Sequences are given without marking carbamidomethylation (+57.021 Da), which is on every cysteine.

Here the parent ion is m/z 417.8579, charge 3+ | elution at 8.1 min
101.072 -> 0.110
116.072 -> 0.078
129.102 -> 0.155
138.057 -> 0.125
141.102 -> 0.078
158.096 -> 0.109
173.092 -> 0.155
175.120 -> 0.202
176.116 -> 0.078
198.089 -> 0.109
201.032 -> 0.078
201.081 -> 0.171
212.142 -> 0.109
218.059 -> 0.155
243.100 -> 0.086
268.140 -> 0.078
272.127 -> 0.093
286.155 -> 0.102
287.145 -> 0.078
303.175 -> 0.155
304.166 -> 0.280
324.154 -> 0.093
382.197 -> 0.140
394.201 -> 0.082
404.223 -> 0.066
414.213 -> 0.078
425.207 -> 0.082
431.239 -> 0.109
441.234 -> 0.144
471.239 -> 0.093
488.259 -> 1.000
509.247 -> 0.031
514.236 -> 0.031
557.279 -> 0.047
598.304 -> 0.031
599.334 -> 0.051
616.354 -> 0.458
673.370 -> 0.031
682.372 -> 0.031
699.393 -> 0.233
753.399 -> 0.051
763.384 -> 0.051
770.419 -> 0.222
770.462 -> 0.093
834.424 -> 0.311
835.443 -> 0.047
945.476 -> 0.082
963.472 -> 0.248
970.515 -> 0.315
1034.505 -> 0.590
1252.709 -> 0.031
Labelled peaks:
  488.26 y5
  1034.51 y10
  616.35 y6
  834.42 y8
  963.47 y9
  699.39 y7-CH4SO
  175.12 y1
  218.06 b2
  303.18 y3
  382.20 y7 2+
  101.07 immonium Q
  431.24 y4
  286.16 y3-NH3
  471.24 y5-NH3
  414.21 y4-NH3
  599.33 y6-NH3
  763.38 y7
  509.25 y10-NH3 2+
Proposed sequence: GCAEAM(ox)KGQGAR
Posterior probability: 99%
Explained intensity: 55%; Observed mass: 1250.552 Da; Order not shown by the fragments: G1-C2, G10-A11

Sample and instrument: Sample conditions: organism: Mycobacterium bovis BCG; medium: Sauton medium; extract: SDS-PAGE gel band, in-gel trypsin digest. Enzymatic digestion was performed using trypsin. MS/MS acquired on TripleTOF 5600.